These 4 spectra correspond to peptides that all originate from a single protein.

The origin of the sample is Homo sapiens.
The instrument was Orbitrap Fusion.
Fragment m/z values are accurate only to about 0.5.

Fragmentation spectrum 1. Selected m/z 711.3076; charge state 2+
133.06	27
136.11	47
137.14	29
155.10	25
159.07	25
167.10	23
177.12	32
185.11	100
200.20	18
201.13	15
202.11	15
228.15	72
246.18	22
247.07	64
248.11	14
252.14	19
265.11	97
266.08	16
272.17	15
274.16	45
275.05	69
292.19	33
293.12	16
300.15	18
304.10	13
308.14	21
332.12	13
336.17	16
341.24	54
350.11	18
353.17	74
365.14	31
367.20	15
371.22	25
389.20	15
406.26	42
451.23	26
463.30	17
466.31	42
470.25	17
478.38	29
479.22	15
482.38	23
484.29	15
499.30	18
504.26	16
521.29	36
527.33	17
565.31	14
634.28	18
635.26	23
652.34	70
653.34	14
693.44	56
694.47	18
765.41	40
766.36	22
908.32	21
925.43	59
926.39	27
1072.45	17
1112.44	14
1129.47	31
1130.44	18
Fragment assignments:
| m/z | ion |
|---|---|
| 265.11 | a2 |
| 652.34 | y5 |
| 275.05 | b2-18 |
| 925.43 | y7 |
| 136.11 | imm(Y) |
| 274.16 | y2-18 |
| 406.26 | y3 |
| 765.41 | y6 |
| 521.29 | y4 |
| 292.19 | y2 |
| 1129.47 | y9 |
| 926.39 | y7 13C |
| 155.10 | y1 |
| 635.26 | y5-17 |
| 766.36 | y6 13C |
| 350.11 | b3 |
| 634.28 | y5-18 or b10^2+ |
| 1072.45 | y8 |
| 463.30 | y7^2+ |
| 504.26 | y4-17 |
| 293.12 | b2 |
| 389.20 | y3-17 |
| 653.34 | y5 13C |
| 1112.44 | b9-18 |
| 565.31 | y9^2+ |
| 332.12 | b3-18 |
Candidate: EYGFC[+57.0215]IMDNHK[+8.0142] 99%

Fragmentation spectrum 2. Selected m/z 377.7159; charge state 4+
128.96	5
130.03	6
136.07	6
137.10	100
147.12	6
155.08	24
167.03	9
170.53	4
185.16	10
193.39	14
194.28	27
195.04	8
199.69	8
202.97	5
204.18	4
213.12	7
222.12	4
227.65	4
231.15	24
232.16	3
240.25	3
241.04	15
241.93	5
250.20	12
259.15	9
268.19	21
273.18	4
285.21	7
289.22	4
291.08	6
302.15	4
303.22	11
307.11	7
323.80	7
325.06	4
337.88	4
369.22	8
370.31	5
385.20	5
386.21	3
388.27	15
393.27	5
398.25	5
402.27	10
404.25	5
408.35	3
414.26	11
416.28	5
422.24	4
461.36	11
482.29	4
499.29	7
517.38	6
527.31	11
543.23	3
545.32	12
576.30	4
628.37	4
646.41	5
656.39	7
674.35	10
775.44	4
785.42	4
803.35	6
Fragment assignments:
| m/z | ion |
|---|---|
| 137.10 | y1-18 |
| 231.15 | y4^2+ |
| 155.08 | y1 |
| 268.19 | y2 |
| 388.27 | a3 |
| 250.20 | y2-18 |
| 545.32 | b4 |
| 527.31 | b4-18 |
| 414.26 | b10^3+ |
| 303.22 | b2 |
| 461.36 | y4 |
| 674.35 | b5 |
| 402.27 | b6^2+ |
| 285.21 | b2-18 |
| 656.39 | b5-18 |
| 803.35 | b6 |
| 398.25 | b3-18 |
| 416.28 | b3 |
| 404.25 | y3 |
| 576.30 | y5 |
| 482.29 | y8^2+ |
| 785.42 | b6-18 |
Candidate: R[+10.0083]K[+8.0142]LEEEEDGK[+8.0142]LK[+8.0142] 99%

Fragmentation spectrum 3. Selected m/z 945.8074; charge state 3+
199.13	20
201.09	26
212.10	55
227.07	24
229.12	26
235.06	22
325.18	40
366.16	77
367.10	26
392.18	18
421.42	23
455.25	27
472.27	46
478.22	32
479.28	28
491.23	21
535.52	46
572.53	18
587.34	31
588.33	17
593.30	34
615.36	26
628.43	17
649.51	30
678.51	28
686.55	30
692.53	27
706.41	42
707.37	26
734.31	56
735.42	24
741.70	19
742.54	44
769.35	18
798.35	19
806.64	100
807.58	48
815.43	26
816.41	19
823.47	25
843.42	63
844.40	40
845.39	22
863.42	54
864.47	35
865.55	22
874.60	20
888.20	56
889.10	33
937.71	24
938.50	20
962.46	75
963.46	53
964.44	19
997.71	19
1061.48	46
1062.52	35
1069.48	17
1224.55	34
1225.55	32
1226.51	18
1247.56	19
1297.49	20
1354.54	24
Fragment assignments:
| m/z | ion |
|---|---|
| 806.64 | b14^2+ |
| 366.16 | b3 |
| 962.46 | y8 |
| 843.42 | b7 |
| 734.31 | y6 |
| 888.20 | b15^2+ |
| 212.10 | y2 |
| 863.42 | y7 |
| 963.46 | y8 13C |
| 472.27 | y4 |
| 535.52 | b9^2+ |
| 1061.48 | y9 |
| 706.41 | b6 |
| 844.40 | b7 13C |
| 325.18 | y3 |
| 864.47 | y7 13C |
| 1062.52 | y9 13C |
| 1224.55 | y10 |
| 593.30 | b5 |
| 1225.55 | y10 13C |
| 587.34 | y5 |
| 649.51 | b11^2+ |
| 455.25 | y4-17 |
| 229.12 | b2 |
| 201.09 | a2 |
| 367.10 | b3 13C |
| 815.43 | a7 |
| 735.42 | y6 13C |
| 1354.54 | b12 |
| 937.71 | b16^2+ |
| 1297.49 | b11 |
| 1247.56 | b21-17^2+ or b21-18^2+ |
| 741.70 | b13^2+ or y12^2+ |
| 1069.48 | b9 |
Candidate: VEHINLHPELDGQEYVVEFDFLGK[+8.0142] 99%

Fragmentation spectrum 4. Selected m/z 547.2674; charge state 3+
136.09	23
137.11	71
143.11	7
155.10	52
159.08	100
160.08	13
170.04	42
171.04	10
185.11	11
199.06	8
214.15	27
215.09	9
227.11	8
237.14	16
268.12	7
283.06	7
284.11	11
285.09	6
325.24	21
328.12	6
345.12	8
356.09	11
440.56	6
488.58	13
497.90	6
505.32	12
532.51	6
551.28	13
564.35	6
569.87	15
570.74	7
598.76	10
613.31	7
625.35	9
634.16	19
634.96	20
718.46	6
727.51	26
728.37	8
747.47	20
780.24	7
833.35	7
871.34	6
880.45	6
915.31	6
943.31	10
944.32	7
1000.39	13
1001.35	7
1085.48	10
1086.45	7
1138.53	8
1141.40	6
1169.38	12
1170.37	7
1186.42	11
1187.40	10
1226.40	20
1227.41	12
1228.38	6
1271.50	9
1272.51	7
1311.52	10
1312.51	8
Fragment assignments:
| m/z | ion |
|---|---|
| 159.08 | imm(W) |
| 137.11 | y1-18 |
| 155.10 | y1 |
| 727.51 | y11^2+ |
| 136.09 | imm(Y) |
| 325.24 | y3 |
| 634.16 | y10^2+ |
| 569.87 | y9^2+ |
| 551.28 | y5 |
| 505.32 | y8^2+ |
| 1186.42 | b8 |
| 1187.40 | b8 13C |
| 625.35 | y10-18^2+ |
| 345.12 | a2 |
| 1138.53 | y9 |
| 613.31 | b4-18 |
| 268.12 | y2 |
| 718.46 | y11-18^2+ |
| 880.45 | y7 |
Candidate: WWEEER[+10.0083]YPEGIK[+8.0142] 99%

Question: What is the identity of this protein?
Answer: DNA topoisomerase 1 (TOP1, P11387).

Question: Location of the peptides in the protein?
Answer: RKLEEEEDGKLK (163-174), WWEEERYPEGIK (205-216), EYGFCIMDNHK (337-347), VEHINLHPELDGQEYVVEFDFLGK (509-532).

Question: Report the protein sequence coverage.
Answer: 59 of 765 residues (8%).